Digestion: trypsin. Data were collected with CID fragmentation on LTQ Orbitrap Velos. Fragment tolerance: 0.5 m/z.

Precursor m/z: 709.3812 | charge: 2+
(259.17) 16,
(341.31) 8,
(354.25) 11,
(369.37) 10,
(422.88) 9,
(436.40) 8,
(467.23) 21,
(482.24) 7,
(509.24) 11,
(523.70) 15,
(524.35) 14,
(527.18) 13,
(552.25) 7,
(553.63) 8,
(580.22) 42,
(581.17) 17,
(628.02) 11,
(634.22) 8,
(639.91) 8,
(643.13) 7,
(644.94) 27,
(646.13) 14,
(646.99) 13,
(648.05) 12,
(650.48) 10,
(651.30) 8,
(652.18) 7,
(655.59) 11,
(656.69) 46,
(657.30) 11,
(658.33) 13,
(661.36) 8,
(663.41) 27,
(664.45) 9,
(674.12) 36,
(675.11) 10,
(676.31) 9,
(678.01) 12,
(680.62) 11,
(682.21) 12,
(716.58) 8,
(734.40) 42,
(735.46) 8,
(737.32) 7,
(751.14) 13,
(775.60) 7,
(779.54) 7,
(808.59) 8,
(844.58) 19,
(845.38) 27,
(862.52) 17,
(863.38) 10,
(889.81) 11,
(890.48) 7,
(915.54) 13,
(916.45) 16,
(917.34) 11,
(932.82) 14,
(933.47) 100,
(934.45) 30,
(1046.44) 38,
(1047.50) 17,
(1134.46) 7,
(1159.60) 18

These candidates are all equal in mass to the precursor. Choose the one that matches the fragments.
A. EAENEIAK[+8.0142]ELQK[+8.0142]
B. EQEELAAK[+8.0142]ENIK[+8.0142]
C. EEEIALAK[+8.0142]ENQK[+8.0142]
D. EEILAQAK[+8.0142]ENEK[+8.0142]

D fits best.

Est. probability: 99%
What each peak is: 259.17 [b2], 354.25 [b3-18], 467.23 [b4-18 or y8^2], 509.24 [y4-18], 527.18 [y4], 580.22 [y10^2], 644.94 [y11^2], 663.41 [y5], 664.45 [y5 isotope], 734.40 [y6], 735.46 [y6 isotope], 737.32 [b7-18], 845.38 [y7-17], 862.52 [y7], 863.38 [y7 isotope], 915.54 [y8-18], 916.45 [y8-17], 917.34 [y8-17 isotope], 933.47 [y8], 934.45 [y8 isotope], 1046.44 [y9], 1047.50 [y9 isotope], 1134.46 [b10], 1159.60 [y10]